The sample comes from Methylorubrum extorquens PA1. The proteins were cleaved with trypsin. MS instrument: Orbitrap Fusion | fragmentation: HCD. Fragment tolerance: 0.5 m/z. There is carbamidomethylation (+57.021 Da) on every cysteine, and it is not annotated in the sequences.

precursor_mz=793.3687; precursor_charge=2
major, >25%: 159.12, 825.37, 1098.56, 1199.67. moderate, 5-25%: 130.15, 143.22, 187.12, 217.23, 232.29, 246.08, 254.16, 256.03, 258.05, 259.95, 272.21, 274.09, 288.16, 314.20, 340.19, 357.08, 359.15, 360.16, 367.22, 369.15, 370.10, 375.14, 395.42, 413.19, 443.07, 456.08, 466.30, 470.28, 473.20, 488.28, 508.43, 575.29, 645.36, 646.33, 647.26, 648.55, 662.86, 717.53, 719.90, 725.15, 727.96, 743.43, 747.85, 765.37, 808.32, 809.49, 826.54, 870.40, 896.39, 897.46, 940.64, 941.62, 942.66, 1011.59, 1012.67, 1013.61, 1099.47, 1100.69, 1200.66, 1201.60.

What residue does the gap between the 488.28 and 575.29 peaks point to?
Gap of 87.01 observed, consistent with residue mass 87.03 for serine (S).

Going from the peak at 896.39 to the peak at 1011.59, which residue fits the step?
Peak-to-peak difference 115.20; matches aspartate (D), residue mass 115.03.

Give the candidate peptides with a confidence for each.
{"LSWTSDAPFDYAGR": "99%"}

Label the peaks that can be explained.
ion	m/z
imm(W)	159.12
y2	232.29
a3	359.15
b3-18	369.15
b3-18 iso1	370.10
y7(2+)	413.19
y4	466.30
b4-18	470.28
b4	488.28
b5	575.29
b7-18	743.43
y7-17	808.32
y7	825.37
y7 iso1	826.54
y8	896.39
y8 iso1	897.46
y9	1011.59
y9 iso1	1012.67
y10	1098.56
y10 iso1	1099.47
y11	1199.67
y11 iso1	1200.66

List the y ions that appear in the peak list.
y2, y4, y7, y8, y9, y10 and y11.